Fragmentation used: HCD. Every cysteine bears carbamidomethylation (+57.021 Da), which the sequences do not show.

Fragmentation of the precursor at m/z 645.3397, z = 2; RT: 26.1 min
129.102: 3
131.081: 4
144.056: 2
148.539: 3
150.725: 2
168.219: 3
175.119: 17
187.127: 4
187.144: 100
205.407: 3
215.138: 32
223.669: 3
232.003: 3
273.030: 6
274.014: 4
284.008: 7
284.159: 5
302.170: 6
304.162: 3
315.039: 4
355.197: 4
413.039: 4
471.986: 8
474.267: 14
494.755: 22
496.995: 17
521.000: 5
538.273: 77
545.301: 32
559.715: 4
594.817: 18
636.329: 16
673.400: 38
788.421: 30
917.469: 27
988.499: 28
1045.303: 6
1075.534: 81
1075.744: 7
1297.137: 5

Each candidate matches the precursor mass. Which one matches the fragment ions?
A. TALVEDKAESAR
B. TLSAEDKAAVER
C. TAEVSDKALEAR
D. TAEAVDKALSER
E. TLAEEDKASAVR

B
Match counts for b and y ions: 2 for A, 14 for B, 2 for C, 3 for D and 5 for E.

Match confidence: very high
Ion assignments: 175.12: y1 | 187.14: a2 | 215.14: b2 | 284.16: b3-H2O | 302.17: b3 | 304.16: y2 | 355.20: b4-H2O | 474.27: y4 | 494.76: y9²⁺ | 538.27: y10²⁺ | 545.30: y5 | 594.82: y11²⁺ | 636.33: precursor-H2O²⁺ | 673.40: y6 | 788.42: y7 | 917.47: y8 | 988.50: y9 | 1075.53: y10